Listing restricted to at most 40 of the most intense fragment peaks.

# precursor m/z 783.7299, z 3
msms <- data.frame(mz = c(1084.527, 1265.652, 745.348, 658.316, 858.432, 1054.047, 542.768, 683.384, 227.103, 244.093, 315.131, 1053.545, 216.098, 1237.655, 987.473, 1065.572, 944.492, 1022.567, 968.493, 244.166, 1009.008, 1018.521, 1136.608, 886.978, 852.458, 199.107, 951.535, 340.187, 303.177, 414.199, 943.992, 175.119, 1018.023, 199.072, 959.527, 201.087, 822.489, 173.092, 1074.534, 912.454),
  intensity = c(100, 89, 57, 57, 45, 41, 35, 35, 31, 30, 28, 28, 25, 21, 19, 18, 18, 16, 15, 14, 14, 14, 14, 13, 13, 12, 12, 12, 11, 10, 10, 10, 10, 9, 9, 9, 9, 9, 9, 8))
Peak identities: 173.092 [internal AE-CO], 175.119 [y1], 199.107 [internal EP-CO], 201.087 [internal AE], 216.098 [a2], 227.103 [internal EP], 244.093 [b2], 303.177 [y2], 315.131 [b3], 340.187 [internal PEL], 414.199 [b4], 542.768 [y9++], 658.316 [y5], 683.384 [b6], 745.348 [y6], 858.432 [y7], 968.493 [y17++], 987.473 [y8], 1018.023 [y18++], 1018.521 [y18++ 13C], 1053.545 [y19++], 1054.047 [y19++ 13C], 1065.572 [b10], 1084.527 [y9], 1136.608 [b11], 1237.655 [a12], 1265.652 [b12]
Top candidate: GE[+57.0215]AVLRPGLDAEPELSPEEQR
Match probability: 50%
Could also be: [+57.0215]-GEAVLRPGLDAEPELSPEEQR (prob. 25%)
The site of the modification is ambiguous.
Precursor neutral mass: 2348.168 Da

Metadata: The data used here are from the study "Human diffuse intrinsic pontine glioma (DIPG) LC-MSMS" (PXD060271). Sample origin: Homo sapiens. Proteins were proteolysed with trypsin. The spectra come from Q Exactive HF, and fragmentation was by HCD.